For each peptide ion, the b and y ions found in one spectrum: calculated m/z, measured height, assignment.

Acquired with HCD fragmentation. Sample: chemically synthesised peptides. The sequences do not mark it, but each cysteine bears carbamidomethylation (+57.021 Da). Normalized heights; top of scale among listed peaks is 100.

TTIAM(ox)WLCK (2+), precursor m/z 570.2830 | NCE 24
147.113	12	y1
203.103	52	b2
307.143	25	y2
316.187	7	b3
377.175	2	y5 2+
387.224	6	b4
412.693	2	y6 2+
420.228	8	y3
469.235	44	y7 2+
519.759	10	y8 2+
534.259	2	b5
606.307	17	y4
720.339	2	b6
753.342	32	y5
824.379	100	y6
833.423	3	b7
937.463	92	y7
993.453	3	b8
1038.511	4	y8

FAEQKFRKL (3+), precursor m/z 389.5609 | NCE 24
132.102	1	y1
219.113	6	b2
260.197	1	y2
282.187	1	y4 2+
346.234	1	y5 2+
348.155	1	b3
410.264	6	y6 2+
416.298	1	y3
474.785	28	y7 2+
510.303	100	y8 2+
518.290	1	b8 2+
563.366	4	y4
604.309	1	b5
691.461	3	y5
819.520	1	y6

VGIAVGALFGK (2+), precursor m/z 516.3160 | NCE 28
147.113	4	y1
157.097	8	b2
204.134	8	y2
268.166	1	y5 2+
270.181	28	b3
341.218	32	b4
351.203	11	y3
381.729	1	y8 2+
438.271	12	y9 2+
440.287	11	b5
464.287	4	y4
535.324	8	y5
592.345	80	y6
691.414	66	y7
762.451	100	y8
875.535	12	y9
932.556	38	y10

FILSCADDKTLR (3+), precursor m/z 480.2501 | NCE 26
175.119	1	y1
259.176	1	y4 2+
261.160	11	b2
288.203	1	y2
316.690	1	y5 2+
374.244	1	b3
389.251	1	y3
409.722	1	y7 2+
489.737	10	y8 2+
517.346	2	y4
533.253	25	y9 2+
589.795	100	y10 2+
632.373	1	y5
646.337	9	y11 2+
747.400	2	y6
818.437	4	y7
978.467	2	y8
1065.499	2	y9

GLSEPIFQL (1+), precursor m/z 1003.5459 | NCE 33
171.113	23	b2
258.145	21	b3
260.160	28	y2
387.187	16	b4
407.229	47	y3
484.240	27	b5
520.313	4	y4
597.324	20	b6
617.366	100	y5
744.393	9	b7
872.451	4	b8

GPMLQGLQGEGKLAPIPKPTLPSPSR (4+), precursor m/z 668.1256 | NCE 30
155.081	44	b2
175.119	5	y1
272.148	2	y5 2+
286.122	37	b3
359.204	4	y3
399.206	14	b4
427.740	25	y8 2+
446.236	1	y4
491.788	2	y9 2+
527.265	8	b5
540.314	32	y10 2+
543.289	58	y5
645.382	17	y12 2+
655.350	2	b13 2+
656.373	11	y6
658.377	8	y19 3+
680.901	12	y13 2+
690.869	4	b14 2+
696.072	2	y20 3+
697.370	3	b7
709.738	3	b21 3+
715.079	29	y21 3+
737.443	7	y14 2+
739.395	2	b15 2+
757.420	11	y7
757.766	26	y22 3+
795.460	20	y23 3+
825.429	4	b8
830.001	9	y16 2+
839.140	9	y24 3+
854.473	100	y8
894.523	8	y17 2+
923.033	13	y18 2+
982.568	7	y9
987.063	5	y19 2+
1072.115	6	y21 2+
1079.621	27	y10
1192.687	6	y23 2+
1289.758	7	y12
1306.733	4	y25 2+
1380.730	2	b14

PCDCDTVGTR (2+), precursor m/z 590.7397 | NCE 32
175.119	8	y1
258.091	37	b2
276.167	2	y2
333.188	23	y3
373.118	14	b3
404.685	1	y7 2+
432.257	10	y4
462.198	1	y8 2+
533.148	2	b4
533.304	34	y5
542.213	27	y9 2+
648.175	10	b5
648.331	19	y6
749.223	2	b6
808.362	40	y7
848.291	1	b7
923.389	100	y8
1006.360	1	b9
1083.419	90	y9